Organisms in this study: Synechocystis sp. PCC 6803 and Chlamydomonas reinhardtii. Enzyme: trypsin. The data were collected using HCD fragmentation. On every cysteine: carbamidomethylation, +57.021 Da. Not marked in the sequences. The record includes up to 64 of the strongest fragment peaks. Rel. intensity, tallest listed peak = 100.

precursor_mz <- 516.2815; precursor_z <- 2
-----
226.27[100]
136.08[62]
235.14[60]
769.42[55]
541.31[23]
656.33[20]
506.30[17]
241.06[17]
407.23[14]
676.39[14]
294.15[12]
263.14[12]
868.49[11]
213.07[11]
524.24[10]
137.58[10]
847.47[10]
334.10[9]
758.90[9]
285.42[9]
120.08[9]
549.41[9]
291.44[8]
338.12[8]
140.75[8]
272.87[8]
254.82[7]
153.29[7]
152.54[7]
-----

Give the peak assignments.
136.08 is Y immonium, 235.14 is a2, 263.14 is b2, 541.31 is y5, 656.33 is y6, 769.42 is y7, 868.49 is y8

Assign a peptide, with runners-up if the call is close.
YVIDTGHVK
Confidence: high

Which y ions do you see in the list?
y5, y6, y7 and y8.

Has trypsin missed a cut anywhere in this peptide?
None present.

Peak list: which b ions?
b2.